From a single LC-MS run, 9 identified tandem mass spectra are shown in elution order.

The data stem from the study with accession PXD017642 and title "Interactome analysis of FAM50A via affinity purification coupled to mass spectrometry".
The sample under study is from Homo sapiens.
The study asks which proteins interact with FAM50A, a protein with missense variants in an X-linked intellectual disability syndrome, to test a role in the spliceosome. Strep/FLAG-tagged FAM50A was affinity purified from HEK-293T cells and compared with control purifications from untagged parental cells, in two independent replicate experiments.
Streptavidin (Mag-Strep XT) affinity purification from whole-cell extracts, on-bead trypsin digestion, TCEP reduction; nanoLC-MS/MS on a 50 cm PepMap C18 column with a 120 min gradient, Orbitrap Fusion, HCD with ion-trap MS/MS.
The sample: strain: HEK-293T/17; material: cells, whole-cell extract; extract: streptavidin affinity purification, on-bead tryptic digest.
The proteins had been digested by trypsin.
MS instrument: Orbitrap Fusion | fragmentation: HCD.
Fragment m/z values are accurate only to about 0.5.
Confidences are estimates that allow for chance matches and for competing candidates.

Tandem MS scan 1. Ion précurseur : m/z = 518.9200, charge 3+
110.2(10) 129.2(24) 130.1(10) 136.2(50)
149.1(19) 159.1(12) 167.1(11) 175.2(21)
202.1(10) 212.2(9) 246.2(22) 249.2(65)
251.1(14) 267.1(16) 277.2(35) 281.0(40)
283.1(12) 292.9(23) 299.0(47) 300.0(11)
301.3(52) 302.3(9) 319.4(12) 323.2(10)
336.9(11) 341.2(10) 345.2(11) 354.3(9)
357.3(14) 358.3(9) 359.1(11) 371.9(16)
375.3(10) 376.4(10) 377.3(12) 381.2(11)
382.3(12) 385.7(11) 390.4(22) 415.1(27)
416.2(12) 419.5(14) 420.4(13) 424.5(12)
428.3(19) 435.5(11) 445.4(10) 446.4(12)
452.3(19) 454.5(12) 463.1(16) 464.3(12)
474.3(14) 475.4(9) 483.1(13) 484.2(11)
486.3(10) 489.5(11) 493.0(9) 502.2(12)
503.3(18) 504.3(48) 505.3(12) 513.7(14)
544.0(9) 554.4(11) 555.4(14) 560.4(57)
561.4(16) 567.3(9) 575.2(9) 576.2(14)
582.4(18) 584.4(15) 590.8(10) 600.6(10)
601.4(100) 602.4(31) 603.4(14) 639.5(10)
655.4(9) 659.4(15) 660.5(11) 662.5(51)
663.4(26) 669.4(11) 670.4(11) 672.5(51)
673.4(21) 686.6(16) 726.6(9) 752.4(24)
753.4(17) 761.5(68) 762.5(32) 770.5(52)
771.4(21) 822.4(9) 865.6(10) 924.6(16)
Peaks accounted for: 110.2 is imm(H) | 175.2 is y1 | 202.1 is b2 | 301.3 is y6++ or y3-H2O | 319.4 is y3 | 336.9 is y7++ | 390.4 is y4 | 452.3 is b4 | 504.3 is y5 | 505.3 is y5 isotope | 555.4 is b5 | 584.4 is y6-NH3 | 601.4 is y6 | 602.4 is y6 isotope | 669.4 is b6 | 672.5 is y7 | 673.4 is y7 isotope | 770.5 is b7 | 771.4 is b7 isotope
Best candidate: SNIHCNTIAPNAGSR
Estimated confidence: 90%

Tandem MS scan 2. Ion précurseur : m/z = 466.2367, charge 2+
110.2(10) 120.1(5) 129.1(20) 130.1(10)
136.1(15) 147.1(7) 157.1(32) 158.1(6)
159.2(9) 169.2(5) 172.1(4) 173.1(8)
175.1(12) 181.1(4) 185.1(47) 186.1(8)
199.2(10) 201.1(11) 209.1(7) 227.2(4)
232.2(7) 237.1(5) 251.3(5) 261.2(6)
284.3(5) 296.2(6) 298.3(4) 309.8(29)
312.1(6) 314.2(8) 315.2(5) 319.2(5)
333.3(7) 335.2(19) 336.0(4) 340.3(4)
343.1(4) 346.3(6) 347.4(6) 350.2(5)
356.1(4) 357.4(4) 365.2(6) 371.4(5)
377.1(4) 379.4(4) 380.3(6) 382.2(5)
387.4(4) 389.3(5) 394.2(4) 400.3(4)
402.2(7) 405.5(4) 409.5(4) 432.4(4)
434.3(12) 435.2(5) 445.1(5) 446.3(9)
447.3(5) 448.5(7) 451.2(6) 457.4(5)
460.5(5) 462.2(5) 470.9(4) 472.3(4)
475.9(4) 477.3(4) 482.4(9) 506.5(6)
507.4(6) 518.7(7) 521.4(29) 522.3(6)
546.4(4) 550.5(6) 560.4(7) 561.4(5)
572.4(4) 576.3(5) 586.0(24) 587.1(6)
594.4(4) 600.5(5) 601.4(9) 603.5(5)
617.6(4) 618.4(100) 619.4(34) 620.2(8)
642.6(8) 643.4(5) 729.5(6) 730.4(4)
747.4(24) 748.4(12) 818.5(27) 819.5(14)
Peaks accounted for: 157.1 is a2 or y1-H2O | 175.1 is y1 | 185.1 is b2 | 232.2 is y2 | 296.2 is b3-H2O | 309.8 is y6++ | 314.2 is b3 | 335.2 is y3 | 434.3 is y4 | 435.2 is y4 isotope | 521.4 is y5 | 522.3 is y5 isotope | 601.4 is y6-NH3 | 618.4 is y6 | 619.4 is y6 isotope | 747.4 is y7 | 748.4 is y7 isotope | 818.5 is y8 | 819.5 is y8 isotope
Best candidate: IAEPSVCGR
Estimated confidence: 90%

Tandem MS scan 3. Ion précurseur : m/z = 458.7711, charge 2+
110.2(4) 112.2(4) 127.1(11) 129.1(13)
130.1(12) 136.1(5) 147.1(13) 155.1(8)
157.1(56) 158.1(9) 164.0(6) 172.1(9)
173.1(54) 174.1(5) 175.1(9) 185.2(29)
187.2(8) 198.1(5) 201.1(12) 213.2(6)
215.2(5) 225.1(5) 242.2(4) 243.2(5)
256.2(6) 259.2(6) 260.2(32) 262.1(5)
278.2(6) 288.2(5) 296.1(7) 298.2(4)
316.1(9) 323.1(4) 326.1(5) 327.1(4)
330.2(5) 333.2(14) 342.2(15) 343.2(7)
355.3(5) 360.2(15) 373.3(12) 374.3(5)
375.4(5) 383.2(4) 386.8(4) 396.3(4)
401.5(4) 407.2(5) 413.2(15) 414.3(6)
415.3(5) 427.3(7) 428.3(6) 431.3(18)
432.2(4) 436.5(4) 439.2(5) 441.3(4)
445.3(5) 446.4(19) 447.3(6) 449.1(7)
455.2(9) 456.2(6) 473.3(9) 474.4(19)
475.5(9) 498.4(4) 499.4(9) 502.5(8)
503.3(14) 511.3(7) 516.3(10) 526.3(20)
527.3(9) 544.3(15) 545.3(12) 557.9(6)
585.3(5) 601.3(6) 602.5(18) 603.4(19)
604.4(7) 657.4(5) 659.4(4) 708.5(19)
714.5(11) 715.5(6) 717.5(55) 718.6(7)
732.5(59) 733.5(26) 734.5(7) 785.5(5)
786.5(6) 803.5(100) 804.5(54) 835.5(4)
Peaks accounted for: 129.1 is y1-H2O | 147.1 is y1 | 157.1 is a2 | 185.2 is b2 | 242.2 is y2-H2O | 243.2 is y2-NH3 | 260.2 is y2 | 296.1 is b3-H2O | 355.3 is y3-H2O | 373.3 is y3 | 474.4 is y4 | 516.3 is a5 | 526.3 is b5-H2O | 527.3 is b5-H2O isotope | 544.3 is b5 | 603.4 is y5 | 604.4 is y5 isotope | 657.4 is b6 | 732.5 is y6 | 733.5 is y6 isotope | 785.5 is y7-H2O | 786.5 is y7-NH3 | 803.5 is y7 | 804.5 is y7 isotope
Best candidate: IAEETILK
Estimated confidence: 99%
Elemental formula: C41H73N9O14; Calculated monoisotopic mass: 915.5277 Da; Intensity explained: 44%; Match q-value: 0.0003

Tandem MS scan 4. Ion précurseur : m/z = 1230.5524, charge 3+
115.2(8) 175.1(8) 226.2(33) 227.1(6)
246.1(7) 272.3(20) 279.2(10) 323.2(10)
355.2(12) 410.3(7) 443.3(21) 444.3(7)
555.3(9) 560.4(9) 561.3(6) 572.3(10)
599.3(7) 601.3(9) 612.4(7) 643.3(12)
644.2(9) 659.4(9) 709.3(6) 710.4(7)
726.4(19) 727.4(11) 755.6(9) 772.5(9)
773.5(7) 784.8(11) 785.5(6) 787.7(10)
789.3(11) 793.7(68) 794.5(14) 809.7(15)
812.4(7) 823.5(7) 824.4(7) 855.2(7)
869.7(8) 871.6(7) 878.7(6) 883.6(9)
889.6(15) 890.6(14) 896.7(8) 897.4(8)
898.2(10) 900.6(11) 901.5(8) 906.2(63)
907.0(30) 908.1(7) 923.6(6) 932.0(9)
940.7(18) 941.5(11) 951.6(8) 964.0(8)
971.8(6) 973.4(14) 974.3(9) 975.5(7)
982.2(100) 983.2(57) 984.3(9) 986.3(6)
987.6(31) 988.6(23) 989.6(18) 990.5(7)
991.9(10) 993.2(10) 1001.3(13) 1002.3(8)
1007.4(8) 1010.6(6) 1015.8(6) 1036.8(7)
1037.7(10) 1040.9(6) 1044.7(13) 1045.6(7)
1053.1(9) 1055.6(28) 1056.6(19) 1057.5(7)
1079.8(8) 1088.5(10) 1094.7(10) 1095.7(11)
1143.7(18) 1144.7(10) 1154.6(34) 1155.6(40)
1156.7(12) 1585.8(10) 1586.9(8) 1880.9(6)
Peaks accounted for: 175.1 is y1 | 272.3 is y2 | 443.3 is y4 | 444.3 is y4 isotope | 555.3 is y5-NH3 | 572.3 is y5 | 601.3 is b5 | 643.3 is y6 | 772.5 is y7 | 793.7 is y15++ | 855.2 is b15++ | 883.6 is b16++ | 900.6 is y8 | 901.5 is y8 isotope | 906.2 is y17++ | 923.6 is b8-NH3 | 940.7 is b17++ | 987.6 is y9 | 988.6 is y9 isotope | 991.9 is y19++ | 1053.1 is b19++ | 1055.6 is b9 | 1056.6 is b9 isotope | 1143.7 is y11 | 1144.7 is y11 isotope | 1154.6 is b10 | 1155.6 is y22++ | 1585.8 is y15 | 1586.9 is y15 isotope
Best candidate: AEEDRPLEDVPQEAEGNPQPSEEGVSQEAEGNPR
Estimated confidence: 99%
Elemental formula: C150H233N45O64; Calculated monoisotopic mass: 3688.6361 Da; Intensity explained: 39%; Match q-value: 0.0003

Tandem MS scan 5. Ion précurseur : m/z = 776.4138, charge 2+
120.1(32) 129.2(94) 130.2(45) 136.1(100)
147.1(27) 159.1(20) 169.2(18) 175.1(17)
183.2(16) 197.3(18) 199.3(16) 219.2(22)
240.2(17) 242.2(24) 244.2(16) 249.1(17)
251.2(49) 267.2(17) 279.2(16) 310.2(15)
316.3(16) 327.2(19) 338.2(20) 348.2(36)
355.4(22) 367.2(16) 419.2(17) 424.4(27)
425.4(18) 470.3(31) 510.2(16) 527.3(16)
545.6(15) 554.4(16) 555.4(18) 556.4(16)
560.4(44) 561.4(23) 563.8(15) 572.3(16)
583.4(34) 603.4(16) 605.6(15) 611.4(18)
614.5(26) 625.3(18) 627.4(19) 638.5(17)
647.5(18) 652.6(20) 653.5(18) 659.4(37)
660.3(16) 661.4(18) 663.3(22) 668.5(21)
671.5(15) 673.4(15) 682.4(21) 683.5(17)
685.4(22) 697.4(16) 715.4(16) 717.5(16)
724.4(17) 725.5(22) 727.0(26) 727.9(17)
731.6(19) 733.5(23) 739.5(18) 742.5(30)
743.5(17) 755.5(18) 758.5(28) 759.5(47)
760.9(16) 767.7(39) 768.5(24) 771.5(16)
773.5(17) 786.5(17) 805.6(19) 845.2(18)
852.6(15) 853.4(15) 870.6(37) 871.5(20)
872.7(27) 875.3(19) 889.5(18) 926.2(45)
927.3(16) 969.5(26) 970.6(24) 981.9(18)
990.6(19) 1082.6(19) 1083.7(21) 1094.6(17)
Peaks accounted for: 129.2 is y1-H2O | 136.1 is imm(Y) | 147.1 is y1 | 242.2 is b2 | 310.2 is y2 | 327.2 is a3 | 355.4 is b3 | 424.4 is y3 | 470.3 is b4 | 527.3 is y4 | 555.4 is a5 | 583.4 is b5 | 614.5 is y5 | 682.4 is b6 | 742.5 is y6 | 743.5 is y6 isotope | 767.7 is parent-H2O++ | 870.6 is y7 | 871.5 is y7 isotope | 969.5 is y8 | 1082.6 is y9
Best candidate: KLLDLVQQSCNYK
Estimated confidence: 90%

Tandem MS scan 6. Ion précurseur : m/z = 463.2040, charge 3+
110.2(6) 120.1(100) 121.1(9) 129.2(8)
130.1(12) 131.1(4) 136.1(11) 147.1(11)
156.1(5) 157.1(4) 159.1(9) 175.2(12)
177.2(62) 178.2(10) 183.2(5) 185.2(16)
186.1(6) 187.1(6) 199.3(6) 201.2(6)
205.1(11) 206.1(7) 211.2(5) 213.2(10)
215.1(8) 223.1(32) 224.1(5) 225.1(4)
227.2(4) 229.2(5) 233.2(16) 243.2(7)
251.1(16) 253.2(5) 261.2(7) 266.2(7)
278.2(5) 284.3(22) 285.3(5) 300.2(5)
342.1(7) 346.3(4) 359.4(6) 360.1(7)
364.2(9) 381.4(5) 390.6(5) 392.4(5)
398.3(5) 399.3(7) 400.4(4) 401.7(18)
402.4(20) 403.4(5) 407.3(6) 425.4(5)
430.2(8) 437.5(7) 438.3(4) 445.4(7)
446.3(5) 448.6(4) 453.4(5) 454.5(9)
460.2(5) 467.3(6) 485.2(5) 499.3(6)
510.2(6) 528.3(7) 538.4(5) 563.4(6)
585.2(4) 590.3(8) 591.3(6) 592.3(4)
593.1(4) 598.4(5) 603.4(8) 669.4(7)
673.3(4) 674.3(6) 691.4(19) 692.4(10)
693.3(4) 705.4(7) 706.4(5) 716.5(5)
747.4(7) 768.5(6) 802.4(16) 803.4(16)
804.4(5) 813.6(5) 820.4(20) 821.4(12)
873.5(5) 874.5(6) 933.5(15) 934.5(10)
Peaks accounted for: 110.2 is imm(H) | 120.1 is imm(F) | 129.2 is y1-H2O | 130.1 is y1-NH3 | 136.1 is imm(Y) | 147.1 is y1 | 177.2 is a2 | 205.1 is b2 | 266.2 is y2-H2O | 284.3 is y2 | 399.3 is y3 | 467.3 is y7++ | 528.3 is y4 | 691.4 is y5 | 692.4 is y5 isotope | 802.4 is y6-H2O | 803.4 is y6-NH3 | 804.4 is y6-NH3 isotope | 820.4 is y6 | 821.4 is y6 isotope | 933.5 is y7 | 934.5 is y7 isotope
Best candidate: GFCFLEYEDHK
Estimated confidence: 90%

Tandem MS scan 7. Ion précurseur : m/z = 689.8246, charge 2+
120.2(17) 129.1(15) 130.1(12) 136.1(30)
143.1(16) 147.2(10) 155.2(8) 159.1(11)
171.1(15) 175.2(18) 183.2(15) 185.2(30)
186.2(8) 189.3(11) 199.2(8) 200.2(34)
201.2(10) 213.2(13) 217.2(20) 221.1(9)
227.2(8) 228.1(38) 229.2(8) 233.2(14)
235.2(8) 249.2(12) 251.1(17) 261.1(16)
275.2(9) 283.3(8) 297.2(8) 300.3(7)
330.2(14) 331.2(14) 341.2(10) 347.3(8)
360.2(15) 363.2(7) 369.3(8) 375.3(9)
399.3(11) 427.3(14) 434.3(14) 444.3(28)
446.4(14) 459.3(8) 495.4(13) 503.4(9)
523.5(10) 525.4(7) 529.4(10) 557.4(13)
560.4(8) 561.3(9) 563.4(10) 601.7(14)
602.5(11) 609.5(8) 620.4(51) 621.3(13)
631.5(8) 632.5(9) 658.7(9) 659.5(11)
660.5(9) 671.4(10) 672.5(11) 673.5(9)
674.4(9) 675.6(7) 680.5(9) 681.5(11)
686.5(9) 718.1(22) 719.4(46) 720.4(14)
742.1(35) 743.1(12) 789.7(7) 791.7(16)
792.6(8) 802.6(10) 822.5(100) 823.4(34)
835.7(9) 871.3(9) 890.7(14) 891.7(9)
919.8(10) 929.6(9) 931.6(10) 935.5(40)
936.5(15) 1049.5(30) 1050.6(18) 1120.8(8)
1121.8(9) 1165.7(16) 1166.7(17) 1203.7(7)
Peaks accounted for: 175.2 is y1 | 189.3 is a2 | 199.2 is b2-H2O | 217.2 is b2 | 330.2 is b3 | 347.3 is y3 | 360.2 is y7++ | 427.3 is b4-NH3 | 434.3 is y4 | 444.3 is b4 | 459.3 is y9-H2O++ | 525.4 is y10++ | 529.4 is a5 | 557.4 is b5 | 563.4 is y5 | 620.4 is y6 | 621.3 is y6 isotope | 719.4 is y7 | 720.4 is y7 isotope | 822.5 is y8 | 823.4 is y8 isotope | 935.5 is y9 | 936.5 is y9 isotope | 1049.5 is y10 | 1050.6 is y10 isotope
Best candidate: LCLNICVGESGDR
Estimated confidence: 90%

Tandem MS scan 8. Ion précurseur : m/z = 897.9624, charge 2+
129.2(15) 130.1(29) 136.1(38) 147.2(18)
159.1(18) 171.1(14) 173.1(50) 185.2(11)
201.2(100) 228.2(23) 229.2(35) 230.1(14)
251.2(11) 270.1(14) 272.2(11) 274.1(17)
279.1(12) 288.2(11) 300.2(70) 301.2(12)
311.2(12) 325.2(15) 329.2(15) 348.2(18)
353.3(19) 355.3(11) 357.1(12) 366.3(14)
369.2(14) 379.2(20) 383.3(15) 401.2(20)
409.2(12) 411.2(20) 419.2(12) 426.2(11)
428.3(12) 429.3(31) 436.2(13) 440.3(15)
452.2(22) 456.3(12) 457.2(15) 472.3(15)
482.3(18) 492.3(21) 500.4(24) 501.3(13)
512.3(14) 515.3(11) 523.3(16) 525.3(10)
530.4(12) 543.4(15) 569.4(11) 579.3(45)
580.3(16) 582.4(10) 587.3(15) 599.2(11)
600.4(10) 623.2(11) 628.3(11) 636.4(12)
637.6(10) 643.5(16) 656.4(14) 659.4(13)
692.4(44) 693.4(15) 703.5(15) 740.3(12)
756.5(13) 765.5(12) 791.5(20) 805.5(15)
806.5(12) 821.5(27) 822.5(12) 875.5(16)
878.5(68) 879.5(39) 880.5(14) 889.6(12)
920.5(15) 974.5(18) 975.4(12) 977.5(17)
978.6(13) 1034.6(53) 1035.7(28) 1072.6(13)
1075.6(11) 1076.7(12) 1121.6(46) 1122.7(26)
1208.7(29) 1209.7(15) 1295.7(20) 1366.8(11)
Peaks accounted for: 129.2 is y1-H2O | 147.2 is y1 | 173.1 is a2 | 201.2 is b2 | 272.2 is a3 | 300.2 is b3 | 379.2 is y3 | 401.2 is a4 | 411.2 is b4-H2O | 429.3 is b4 | 472.3 is a5 | 482.3 is b5-H2O | 492.3 is y4 | 500.4 is b5 | 569.4 is b6-H2O | 579.3 is y5 | 580.3 is y5 isotope | 587.3 is b6 | 656.4 is b7-H2O | 692.4 is y6 | 693.4 is y6 isotope | 791.5 is y7 | 878.5 is y8 | 879.5 is y8 isotope | 977.5 is y9 | 978.6 is y9 isotope | 1034.6 is y10 | 1035.7 is y10 isotope | 1121.6 is y11 | 1122.7 is y11 isotope | 1208.7 is y12 | 1209.7 is y12 isotope | 1295.7 is y13 | 1366.8 is y14
Best candidate: SLVEASSSGVSVLSLCEK
Estimated confidence: 90%

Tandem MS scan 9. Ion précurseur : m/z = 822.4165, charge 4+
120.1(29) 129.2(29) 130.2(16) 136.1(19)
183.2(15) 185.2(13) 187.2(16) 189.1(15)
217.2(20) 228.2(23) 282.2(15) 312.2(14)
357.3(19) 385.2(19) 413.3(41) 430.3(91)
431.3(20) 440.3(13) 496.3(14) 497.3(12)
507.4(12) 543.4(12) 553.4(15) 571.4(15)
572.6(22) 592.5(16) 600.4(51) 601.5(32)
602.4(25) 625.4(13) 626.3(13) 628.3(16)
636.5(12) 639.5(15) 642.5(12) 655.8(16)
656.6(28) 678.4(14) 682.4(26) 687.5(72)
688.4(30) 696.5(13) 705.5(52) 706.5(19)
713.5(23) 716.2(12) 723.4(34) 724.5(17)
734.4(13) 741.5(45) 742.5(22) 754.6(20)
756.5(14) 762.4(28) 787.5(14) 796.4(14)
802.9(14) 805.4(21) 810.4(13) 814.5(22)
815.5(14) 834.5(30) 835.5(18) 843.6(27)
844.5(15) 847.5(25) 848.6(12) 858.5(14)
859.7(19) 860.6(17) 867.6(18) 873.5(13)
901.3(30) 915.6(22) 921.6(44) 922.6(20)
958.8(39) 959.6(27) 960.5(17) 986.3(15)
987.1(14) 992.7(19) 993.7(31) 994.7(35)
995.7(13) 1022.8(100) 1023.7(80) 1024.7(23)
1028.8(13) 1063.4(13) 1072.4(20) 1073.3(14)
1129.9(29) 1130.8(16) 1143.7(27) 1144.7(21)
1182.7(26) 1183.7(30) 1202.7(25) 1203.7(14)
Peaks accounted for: 120.1 is imm(F) | 187.2 is b2 | 357.3 is b4-H2O | 413.3 is y4-NH3 | 430.3 is y4 | 431.3 is y4 isotope | 543.4 is y5 | 553.4 is b6-H2O or y11++ | 571.4 is b6 | 600.4 is y6 | 628.3 is b7 | 687.5 is y7 | 688.4 is y7 isotope | 713.5 is a8 | 723.4 is b8-H2O | 724.5 is b8-H2O isotope | 741.5 is b8 | 742.5 is b8 isotope | 834.5 is y8 | 835.5 is y8 isotope | 921.6 is y9 | 922.6 is y9 isotope | 992.7 is y10 | 1183.7 is b26++ | 1202.7 is y12 | 1203.7 is y12 isotope
Best candidate: VSTSPVGLPSIDPSGSSPSSSSAPLASFSGIPGTR
Estimated confidence: 90%
Elemental formula: C141H228N38O52; Calculated monoisotopic mass: 3285.6365 Da; Intensity explained: 33%; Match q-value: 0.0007